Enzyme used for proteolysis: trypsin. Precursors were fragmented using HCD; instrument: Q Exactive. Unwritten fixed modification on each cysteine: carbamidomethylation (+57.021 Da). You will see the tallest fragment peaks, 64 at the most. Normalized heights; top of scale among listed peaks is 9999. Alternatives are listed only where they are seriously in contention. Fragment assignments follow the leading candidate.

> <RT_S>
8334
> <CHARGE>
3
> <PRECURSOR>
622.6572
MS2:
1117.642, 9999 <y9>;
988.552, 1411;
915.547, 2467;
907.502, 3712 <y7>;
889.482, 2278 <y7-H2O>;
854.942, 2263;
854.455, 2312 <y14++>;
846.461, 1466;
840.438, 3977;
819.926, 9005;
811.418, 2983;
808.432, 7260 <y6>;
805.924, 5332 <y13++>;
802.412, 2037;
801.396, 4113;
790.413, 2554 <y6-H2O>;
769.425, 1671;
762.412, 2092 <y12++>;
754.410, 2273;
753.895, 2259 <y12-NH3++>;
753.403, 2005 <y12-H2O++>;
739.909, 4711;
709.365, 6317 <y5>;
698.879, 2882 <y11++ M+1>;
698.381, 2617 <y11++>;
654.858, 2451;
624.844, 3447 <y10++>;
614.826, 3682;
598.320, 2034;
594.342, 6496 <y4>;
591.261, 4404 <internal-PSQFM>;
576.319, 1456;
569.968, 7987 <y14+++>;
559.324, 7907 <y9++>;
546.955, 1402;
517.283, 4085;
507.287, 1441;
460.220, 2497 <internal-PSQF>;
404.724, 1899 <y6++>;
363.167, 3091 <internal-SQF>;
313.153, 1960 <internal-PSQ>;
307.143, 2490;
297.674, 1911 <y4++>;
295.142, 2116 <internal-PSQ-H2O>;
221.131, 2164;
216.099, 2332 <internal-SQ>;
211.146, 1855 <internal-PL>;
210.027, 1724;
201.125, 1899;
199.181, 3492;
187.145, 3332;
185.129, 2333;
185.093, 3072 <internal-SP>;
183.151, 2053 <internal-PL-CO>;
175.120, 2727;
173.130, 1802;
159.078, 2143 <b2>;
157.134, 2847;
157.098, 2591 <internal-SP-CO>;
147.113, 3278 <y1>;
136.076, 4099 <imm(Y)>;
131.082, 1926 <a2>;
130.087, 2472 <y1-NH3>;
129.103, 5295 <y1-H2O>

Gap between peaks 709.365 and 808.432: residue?
The gap comes to 99.067. The residue that fits is valine (V), residue mass 99.068.

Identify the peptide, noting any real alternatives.
ASPSQFMPLVVDYRQK
Est. probability: 99%